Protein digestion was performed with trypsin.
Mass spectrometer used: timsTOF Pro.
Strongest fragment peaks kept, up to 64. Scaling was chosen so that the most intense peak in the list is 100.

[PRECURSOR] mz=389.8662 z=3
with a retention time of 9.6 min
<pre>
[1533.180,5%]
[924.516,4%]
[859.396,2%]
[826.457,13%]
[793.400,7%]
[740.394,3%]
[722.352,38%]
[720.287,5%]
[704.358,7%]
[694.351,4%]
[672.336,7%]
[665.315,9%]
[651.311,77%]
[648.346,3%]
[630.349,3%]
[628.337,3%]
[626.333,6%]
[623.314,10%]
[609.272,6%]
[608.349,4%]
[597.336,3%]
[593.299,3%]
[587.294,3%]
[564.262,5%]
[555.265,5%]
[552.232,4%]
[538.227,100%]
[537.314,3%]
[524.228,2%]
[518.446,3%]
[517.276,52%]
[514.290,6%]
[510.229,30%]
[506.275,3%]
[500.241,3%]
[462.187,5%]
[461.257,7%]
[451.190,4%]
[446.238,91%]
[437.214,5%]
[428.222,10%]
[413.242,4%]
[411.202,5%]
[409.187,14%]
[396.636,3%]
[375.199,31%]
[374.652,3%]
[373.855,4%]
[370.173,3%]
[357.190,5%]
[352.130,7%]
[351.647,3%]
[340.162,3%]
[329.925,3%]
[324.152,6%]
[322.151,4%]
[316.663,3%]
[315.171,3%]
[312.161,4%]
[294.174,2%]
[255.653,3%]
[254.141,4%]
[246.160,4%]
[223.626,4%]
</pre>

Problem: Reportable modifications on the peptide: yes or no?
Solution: Yes, specifically deamidation on Q5.

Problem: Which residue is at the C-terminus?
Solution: It is arginine (R).

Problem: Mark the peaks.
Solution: 246.160: y2 +AR, 375.199: y3 +E, 446.238: y4 +A, 223.626: y4++, 517.276: y5 +A, 630.349: y6 +I, 409.187: b4, 538.227: b5 +Q(deam), 651.311: b6 +I, 722.352: b7 +A, 793.400: b8 +A, 357.190: y3-H2O, 428.222: y4-H2O, 500.241: y5-NH3, 623.314: a6, 694.351: a7, 437.214: int(HGQ(deam)I)

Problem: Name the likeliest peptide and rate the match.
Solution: {"DVHGQ(deam)IAAEAR": "99%"}

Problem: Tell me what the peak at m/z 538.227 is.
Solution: m/z 538.227: b5, the first 5 residues (DVHGQ), charge 1+.

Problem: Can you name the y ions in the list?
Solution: y2, y3, y4, y5 and y6.